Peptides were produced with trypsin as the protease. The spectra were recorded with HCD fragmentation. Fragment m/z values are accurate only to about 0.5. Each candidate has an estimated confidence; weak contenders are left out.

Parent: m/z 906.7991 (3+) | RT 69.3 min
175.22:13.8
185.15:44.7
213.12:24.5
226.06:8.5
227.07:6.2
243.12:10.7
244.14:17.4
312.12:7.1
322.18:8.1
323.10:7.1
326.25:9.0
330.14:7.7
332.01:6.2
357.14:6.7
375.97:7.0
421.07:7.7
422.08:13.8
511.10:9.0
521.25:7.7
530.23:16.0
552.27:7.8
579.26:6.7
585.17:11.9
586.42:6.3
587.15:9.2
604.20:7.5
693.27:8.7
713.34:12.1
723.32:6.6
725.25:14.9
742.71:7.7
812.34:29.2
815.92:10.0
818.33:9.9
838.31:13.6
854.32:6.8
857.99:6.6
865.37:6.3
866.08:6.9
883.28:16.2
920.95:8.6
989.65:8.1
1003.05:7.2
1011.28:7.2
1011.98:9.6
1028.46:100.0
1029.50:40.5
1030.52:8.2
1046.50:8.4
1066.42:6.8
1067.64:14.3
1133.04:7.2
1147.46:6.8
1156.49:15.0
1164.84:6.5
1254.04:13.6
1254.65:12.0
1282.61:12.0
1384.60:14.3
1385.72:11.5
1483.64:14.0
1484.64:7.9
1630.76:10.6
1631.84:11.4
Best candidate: LVLENEYQVFVNNKPIC[+57.0215]QFAHR
Certainty: 0.99
PTMs: carbamidomethylation on C17
Theoretical neutral mass: 2717.3748 Da
Explained intensity: 56%
Backbone bonds with an ion: 15 of 21
Order not shown by the fragments: L1-V2, N5-Q8, P15-I16, F19-A20
Explained peaks:
y1 175.22
a2 185.15
b2 213.12
y2 312.12
b3 326.25
y5 2+ 330.14
y4 530.23
b5-NH3 552.27
y9 2+ 579.26
y11 2+ 693.27
b12 2+ 725.25
y13 2+ 815.92
y6 818.33
y14 2+ 865.37
y15-NH3 2+ or y15-H2O 2+ 920.95
y8 1028.46
y8 13C 1029.50
y17-H2O 2+ 1066.42
y18 2+ 1133.04
y9 1156.49
y20 2+ 1254.04
y11 1384.60
y11 13C 1385.72
y12 1483.64
y12 13C 1484.64
y13 1630.76
y13 13C 1631.84